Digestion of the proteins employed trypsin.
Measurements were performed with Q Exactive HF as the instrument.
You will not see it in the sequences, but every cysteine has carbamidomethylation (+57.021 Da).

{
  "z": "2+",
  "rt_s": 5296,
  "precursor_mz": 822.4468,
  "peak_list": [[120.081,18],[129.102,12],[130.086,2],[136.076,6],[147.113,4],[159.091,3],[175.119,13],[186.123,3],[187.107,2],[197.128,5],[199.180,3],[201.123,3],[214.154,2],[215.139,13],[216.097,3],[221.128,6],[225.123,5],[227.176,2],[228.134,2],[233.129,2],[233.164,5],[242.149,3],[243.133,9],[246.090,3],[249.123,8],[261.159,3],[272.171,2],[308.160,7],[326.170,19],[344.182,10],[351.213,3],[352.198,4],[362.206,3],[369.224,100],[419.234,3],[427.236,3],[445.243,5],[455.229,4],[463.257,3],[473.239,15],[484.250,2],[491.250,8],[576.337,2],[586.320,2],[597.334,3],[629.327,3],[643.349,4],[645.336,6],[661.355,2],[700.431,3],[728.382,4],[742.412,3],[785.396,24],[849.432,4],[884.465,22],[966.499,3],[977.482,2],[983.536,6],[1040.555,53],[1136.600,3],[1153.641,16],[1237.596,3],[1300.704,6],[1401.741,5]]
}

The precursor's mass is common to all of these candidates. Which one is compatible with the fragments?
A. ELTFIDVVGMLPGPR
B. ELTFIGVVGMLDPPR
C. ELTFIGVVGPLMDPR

B, sequence ELTFIGVVGMLDPPR. Totals of matched b and y ions: 9 for A, 17 for B and 14 for C.

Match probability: 99%
Ions assigned:
369.224 y(3)
1040.555 y(10)
785.396 y(7)
884.465 y(8)
326.170 b(3)-H2O
120.081 imm. F
1153.641 y(11)
473.239 b(4)-H2O
215.139 a(2)
175.119 y(1)
344.182 b(3)
243.133 b(2)
249.123 internal-TF
491.250 b(4)
983.536 y(9)
1300.704 y(12)
221.128 internal-TF-CO
225.123 b(2)-H2O
1401.741 y(13)
233.164 internal-FI-CO
643.349 b(6)-H2O
728.382 y(6)
352.198 y(3)-NH3
742.412 b(7)-H2O
463.257 a(4)
261.159 internal-FI
351.213 y(3)-H2O
597.334 y(5)
362.206 internal-LTF
966.499 y(9)-NH3
586.320 b(5)-H2O
661.355 b(6)
484.250 y(4)
272.171 y(2)